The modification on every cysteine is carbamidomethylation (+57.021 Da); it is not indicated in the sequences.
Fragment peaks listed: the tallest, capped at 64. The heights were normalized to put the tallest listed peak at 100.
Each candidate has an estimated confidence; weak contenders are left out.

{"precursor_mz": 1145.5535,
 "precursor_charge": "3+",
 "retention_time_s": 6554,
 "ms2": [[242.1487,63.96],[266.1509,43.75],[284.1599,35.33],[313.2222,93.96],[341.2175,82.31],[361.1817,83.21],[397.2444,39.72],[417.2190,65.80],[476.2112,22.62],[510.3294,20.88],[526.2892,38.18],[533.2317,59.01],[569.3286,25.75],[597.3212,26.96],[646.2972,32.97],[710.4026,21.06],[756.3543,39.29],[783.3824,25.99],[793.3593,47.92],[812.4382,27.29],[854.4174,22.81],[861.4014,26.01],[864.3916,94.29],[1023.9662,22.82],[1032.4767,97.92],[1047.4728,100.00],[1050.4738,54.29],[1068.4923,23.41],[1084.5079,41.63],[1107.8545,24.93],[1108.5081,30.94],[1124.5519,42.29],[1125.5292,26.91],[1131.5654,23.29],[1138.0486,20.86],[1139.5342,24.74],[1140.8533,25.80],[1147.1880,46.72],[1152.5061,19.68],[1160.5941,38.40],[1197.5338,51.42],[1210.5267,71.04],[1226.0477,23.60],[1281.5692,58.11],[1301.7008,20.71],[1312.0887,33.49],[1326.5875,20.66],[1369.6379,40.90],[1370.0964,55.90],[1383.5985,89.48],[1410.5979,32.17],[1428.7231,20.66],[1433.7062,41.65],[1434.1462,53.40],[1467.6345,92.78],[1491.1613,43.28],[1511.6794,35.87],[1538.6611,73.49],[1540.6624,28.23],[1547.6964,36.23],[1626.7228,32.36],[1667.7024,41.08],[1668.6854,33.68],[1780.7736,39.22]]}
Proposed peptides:
1. IAGVIDKDATFGLYENTDKGEFWAFNDNAGR [very high]
Modified residues: none
Molecular formula: C154H224N40O50
Theoretical neutral mass: 3433.6215 Da
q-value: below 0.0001
Protein match: ABC transporter ferrioxamine binding lipoprotein (BATR1942_17840, A0ABM5M2Q3)
Order taken from the database: A2-G3, K7-D8, A9-T10, G12-L13, Y14-N16, N26-D27, N28-R31
Marked peaks: b3+ at 242.1487, a4+ at 313.2222, b4+ at 341.2175, y4+ at 417.2190, b6+ at 569.3286, y6+ at 646.2972, y13++ at 756.3543, y7+ at 793.3593, b8+ at 812.4382, b16++ at 854.4174, y8+ at 864.3916, y9-H2O+ at 1032.4767, y9+ at 1050.4738, y30+++ at 1107.8545, parent-H2O+++ at 1139.5342, y20++ at 1152.5061, y10+ at 1197.5338, y21++ at 1226.0477, b13+ at 1301.7008, y23++ at 1312.0887, y11+ at 1326.5875, y12+ at 1383.5985, y26++ at 1491.1613, y13+ at 1511.6794, y27++ at 1547.6964, y14+ at 1626.7228

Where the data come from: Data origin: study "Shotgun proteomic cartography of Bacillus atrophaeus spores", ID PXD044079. Species: Bacillus atrophaeus ATCC 9372. The sample: strain: ATCC 9372; material: spores; extract: SDS-PAGE single band, trypsin digest. Proteins were proteolysed with trypsin. Spectra from Q Exactive HF.